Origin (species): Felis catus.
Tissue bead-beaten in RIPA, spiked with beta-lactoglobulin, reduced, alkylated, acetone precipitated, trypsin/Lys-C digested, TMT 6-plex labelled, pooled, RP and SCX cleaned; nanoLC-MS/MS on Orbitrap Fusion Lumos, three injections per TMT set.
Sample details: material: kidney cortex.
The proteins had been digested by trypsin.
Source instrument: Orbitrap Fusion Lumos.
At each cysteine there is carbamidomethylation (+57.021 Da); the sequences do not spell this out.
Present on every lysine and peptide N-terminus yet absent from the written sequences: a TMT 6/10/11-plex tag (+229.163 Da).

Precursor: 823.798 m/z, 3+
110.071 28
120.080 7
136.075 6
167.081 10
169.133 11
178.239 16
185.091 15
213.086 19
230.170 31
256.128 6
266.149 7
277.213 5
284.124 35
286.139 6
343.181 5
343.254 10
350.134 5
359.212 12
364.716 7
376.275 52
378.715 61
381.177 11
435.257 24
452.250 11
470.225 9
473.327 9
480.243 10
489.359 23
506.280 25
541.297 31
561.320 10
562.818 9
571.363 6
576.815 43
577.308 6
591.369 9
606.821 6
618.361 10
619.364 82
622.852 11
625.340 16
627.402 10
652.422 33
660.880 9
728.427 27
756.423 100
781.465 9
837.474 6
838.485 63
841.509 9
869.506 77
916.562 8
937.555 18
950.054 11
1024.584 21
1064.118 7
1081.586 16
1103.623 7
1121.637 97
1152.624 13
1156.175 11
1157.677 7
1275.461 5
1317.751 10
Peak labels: imm. H (110.07); imm. F (120.08); imm. Y (136.08); internal PS-H2O (167.08); internal PS (185.09); internal PD (213.09); cleaved tag (230.17); internal PDA (284.12); internal VGE (286.14); internal GEY (350.13); b1 (359.21); y1 (376.28); b4^2 (378.72); internal PDAP (381.18); b5^2 (435.26); internal PSVGE (470.23); internal PDAPV (480.24); y2 (489.36); b2 (506.28); b7^2 (541.30); y8^2 (561.32); b8^2 (576.82); a3 (591.37); b3 (619.36); b9^2 (625.34); y3 (652.42); a4 (728.43); b4 (756.42); y4 (781.47); y5 (838.49); a5 (841.51); b5 (869.51); y6 (937.56); y7 (1024.58); b7 (1081.59); y8-H2O (1103.62); y8 (1121.64); b8 (1152.62); y10 (1317.75)
Best candidate: EFLHLPDAPVPSVGEYLK, 99%
Molecular formula: C111[13C]8H183N23[15N]2O31 | Calculated monoisotopic mass: 2468.3721 Da | Intensity explained: 84% | Cleavages seen: 16 of 17 | Protein match: Amine oxidase domain-containing protein (PAOX, A0ABI7X9X9) | Taxon: Felis catus | Observed mass: 2468.372 Da | Residues the ladder does not order: P6-D7